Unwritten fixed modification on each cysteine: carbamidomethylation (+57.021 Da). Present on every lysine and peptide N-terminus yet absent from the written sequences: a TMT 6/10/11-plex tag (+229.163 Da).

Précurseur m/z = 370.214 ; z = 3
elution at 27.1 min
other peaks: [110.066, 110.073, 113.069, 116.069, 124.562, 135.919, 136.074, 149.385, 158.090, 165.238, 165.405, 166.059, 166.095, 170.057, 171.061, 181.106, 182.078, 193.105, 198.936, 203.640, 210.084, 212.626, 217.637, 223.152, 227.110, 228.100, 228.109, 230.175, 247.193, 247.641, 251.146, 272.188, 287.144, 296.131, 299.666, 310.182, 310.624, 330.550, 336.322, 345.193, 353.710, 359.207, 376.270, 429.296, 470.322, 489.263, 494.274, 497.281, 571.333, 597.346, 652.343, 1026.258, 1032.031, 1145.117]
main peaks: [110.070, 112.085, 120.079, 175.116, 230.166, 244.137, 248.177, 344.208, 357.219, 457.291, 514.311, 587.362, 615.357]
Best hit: NLGTHLS(-18.01)R, probable, 90%
Modifications: dehydration on S7
Molecular formula: C45[13C]4H82N15[15N]O13
Calculated monoisotopic mass: 1107.6352 Da
Share of listed intensity explained: 70%
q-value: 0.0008
Precursor neutral mass: 1107.620 Da
What each peak is: 110.070 imm H, 112.085 imm R-NH3, 158.090 y1-NH3, 175.116 y1, 223.152 internal HL-CO, 227.110 y2-NH3, 230.166 intact tag, 244.137 y2, 247.641 y4 2+, 251.146 internal HL, 296.131 internal GTH, 344.208 b1, 357.219 y3, 429.296 a2, 457.291 b2, 494.274 y4, 497.281 b3-NH3, 514.311 b3, 587.362 a4, 597.346 b4-H2O, 615.357 b4, 652.343 y6

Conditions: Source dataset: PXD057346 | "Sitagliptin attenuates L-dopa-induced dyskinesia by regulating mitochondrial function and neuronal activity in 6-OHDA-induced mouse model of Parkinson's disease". The sample material stems from Mus musculus. Conditions of this sample: run type: fraction series; material: striatum; mixed conditions: vehicle + L-dopa and sitagliptin + L-dopa; fraction: fraction 01. Protease: trypsin. The measurements used Orbitrap Exploris 240 as the mass spectrometer and HCD for fragmentation.